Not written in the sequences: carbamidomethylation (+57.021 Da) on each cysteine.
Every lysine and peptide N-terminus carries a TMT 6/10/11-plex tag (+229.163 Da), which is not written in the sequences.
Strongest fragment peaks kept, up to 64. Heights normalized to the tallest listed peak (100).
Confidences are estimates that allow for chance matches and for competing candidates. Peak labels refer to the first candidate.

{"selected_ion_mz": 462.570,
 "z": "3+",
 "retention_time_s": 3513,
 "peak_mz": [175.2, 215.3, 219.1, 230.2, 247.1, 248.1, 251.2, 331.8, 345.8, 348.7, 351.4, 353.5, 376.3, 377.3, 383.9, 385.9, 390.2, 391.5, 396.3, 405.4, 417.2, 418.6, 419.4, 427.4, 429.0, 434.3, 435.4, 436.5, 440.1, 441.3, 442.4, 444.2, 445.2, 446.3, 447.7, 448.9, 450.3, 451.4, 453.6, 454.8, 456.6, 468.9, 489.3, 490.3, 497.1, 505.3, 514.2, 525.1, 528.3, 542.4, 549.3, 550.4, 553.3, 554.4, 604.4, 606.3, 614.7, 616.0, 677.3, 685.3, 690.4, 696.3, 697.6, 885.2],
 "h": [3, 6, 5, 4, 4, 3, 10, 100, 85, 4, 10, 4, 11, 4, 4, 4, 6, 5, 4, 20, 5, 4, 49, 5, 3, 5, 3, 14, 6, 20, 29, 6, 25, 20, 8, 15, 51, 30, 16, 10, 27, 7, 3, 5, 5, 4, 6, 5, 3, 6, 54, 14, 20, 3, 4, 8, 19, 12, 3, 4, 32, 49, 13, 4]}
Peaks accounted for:
| m/z | ion |
|---|---|
| 175.2 | y1 |
| 450.3 | y3 |
| 549.3 | y4 |
| 696.3 | y5 |
| 348.7 | y5 2+ |
| 417.2 | y6 2+ |
| 390.2 | b1 |
| 553.3 | b2 |
| 690.4 | b3 |
| 345.8 | b3 2+ |
| 419.4 | b4 2+ |
| 468.9 | b5 2+ |
| 542.4 | b6 2+ |
| 606.3 | b7 2+ |
| 456.6 | precursor-H2O 3+ |
| 550.4 | y4 iso1 |
| 554.4 | b2 iso1 |
Likeliest peptide: CYHFVFQR
Conf.: 99%
Modifications: only the fixed ones
Chemical formula: C62[13C]4H93N16[15N]O14S
Share of listed intensity explained: 45%
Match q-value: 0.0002
Protein match: Alpha-1,2-mannosyltransferase ALG9 (ALG9, Q9H6U8)
Protein positions: 393-400
Protein's organism: Homo sapiens
Observed mass: 1384.688 Da

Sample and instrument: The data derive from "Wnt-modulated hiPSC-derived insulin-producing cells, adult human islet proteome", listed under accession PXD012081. The sample was obtained from Homo sapiens. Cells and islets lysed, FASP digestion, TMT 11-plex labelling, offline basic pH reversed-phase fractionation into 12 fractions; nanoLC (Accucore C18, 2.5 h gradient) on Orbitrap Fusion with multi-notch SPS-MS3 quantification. Sample conditions: run type: fraction series; material: hiPSC-derived pancreatic endocrine cells and adult pancreatic islets (mixed in TMT pool); extract: basic pH reversed-phase peptide fraction. Cleaved with trypsin. Instrument: Orbitrap Fusion (fragmentation by CID). Fragment m/z values are accurate only to about 0.5.